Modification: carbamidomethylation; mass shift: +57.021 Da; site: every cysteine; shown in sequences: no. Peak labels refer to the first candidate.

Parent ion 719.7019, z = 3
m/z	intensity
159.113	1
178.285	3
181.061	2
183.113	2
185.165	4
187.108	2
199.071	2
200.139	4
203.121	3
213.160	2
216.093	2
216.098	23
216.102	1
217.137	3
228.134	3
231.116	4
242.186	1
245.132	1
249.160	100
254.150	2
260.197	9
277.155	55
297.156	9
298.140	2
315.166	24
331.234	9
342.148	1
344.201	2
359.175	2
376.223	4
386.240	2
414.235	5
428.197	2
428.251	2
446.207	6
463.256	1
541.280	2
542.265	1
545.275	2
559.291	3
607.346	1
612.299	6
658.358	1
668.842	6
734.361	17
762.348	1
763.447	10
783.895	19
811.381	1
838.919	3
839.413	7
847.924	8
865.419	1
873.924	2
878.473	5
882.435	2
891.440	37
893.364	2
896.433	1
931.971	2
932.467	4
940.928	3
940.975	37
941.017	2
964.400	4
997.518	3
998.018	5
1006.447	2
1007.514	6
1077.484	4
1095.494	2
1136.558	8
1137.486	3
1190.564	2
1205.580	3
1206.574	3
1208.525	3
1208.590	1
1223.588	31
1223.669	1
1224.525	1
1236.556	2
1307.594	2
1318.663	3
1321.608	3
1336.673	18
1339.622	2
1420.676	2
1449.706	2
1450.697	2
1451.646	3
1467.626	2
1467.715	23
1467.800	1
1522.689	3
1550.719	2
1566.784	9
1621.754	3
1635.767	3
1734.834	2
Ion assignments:
260.197	y2+
331.234	y3+
607.346	y5+
763.447	y6+
878.473	y7+
1007.514	y8+
1136.558	y9+
1223.588	y10+
612.299	y10++
1336.673	y11+
668.842	y11++
1467.715	y12+
734.361	y12++
1566.784	y13+
783.895	y13++
847.924	y14++
891.440	y15++
940.975	y16++
997.518	y17++
277.155	b2+
376.223	b3+
463.256	b4+
242.186	y2-H2O+
1205.580	y10-H2O+
1206.574	y10-NH3+
1318.663	y11-H2O+
1449.706	y12-H2O+
1450.697	y12-NH3+
838.919	y14-H2O++
839.413	y14-NH3++
882.435	y15-H2O++
931.971	y16-H2O++
932.467	y16-NH3++
249.160	a2+
159.113	VS-CO internal
185.165	LV-CO internal
187.108	VS internal
200.139	QV-CO internal
203.121	VM-CO internal
213.160	LV internal
216.098	SQ internal
217.137	ML-CO internal
228.134	QV internal
231.116	VM internal
245.132	ML internal
297.156	VSQ-H2O internal
315.166	VSQ internal
344.201	VML internal
359.175	QVM internal
414.235	VSQV internal
428.251	LVSQ internal
446.207	SQVM internal
998.018	y17++ isotope
Proposed peptide: YLVSQVMLSEEDRFEALK
Confidence in the match: 0.99
Other candidates: none found
Chemical formula: C96H153N23O31S
Calculated mass: 2156.0824 Da
Error: +0.7 ppm
Explained intensity: 85%
Cleavages seen: 15 of 17
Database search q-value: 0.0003
Protein's organism: Escherichia coli
Observed mass: 2156.084 Da
Order taken from the database: F14-E15, L17-K18

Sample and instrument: The sample is from Escherichia coli. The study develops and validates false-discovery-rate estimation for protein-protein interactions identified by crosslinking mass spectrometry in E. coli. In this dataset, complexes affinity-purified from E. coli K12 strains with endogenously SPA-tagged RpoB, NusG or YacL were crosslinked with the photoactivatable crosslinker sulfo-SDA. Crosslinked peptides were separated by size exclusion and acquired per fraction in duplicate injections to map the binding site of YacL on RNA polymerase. Anti-FLAG pulldown with TEV elution; sulfo-SDA crosslinking (50-1000 µM) with UV stimulation at 365 nm; LysC/trypsin digestion; Superdex peptide SEC fractionation; nanoLC on 50 cm EASY-Spray C18; Orbitrap Fusion Lumos DDA with HCD; xiSEARCH. Sample conditions: run type: fraction series; strain: K12; material: affinity pull-down eluate from cell lysate; genotype: SPA-tagged yacL; treatment: anti-FLAG pull-down, bait YacL; extract: sulfo-SDA crosslinked tryptic peptides, peptide size exclusion fraction; fraction: SEC fraction 08. Protease for the digest: trypsin. Instrument | Orbitrap Fusion Lumos.